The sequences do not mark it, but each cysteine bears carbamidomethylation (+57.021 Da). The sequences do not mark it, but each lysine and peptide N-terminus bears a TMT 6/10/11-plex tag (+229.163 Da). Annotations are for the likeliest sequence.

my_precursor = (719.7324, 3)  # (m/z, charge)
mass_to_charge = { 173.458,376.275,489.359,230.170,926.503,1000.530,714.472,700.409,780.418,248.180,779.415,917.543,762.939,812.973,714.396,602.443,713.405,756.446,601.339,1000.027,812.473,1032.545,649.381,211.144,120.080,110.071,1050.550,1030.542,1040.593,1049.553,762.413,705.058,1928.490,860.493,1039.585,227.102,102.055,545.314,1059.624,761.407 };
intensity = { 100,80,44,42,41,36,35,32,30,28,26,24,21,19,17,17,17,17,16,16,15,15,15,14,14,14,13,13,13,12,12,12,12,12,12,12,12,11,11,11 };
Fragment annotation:
376.28  y1 +K
489.36  y2 +I
602.44  y3 +L
545.31  b3 +DVT
779.42  b5 +FS
761.41  b5-18
1030.54  b8-18
102.06  immonium E
120.08  immonium F
230.17  intact tag
Proposed peptide: DVTFSPATIENELIK and a sodium ion in place of a proton (+21.982 Da), position not fixed by the fragments
Match confidence: 0.40

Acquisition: Source species: Homo sapiens. Proteins were cut into peptides with trypsin. Run on Orbitrap Fusion, fragmented with HCD.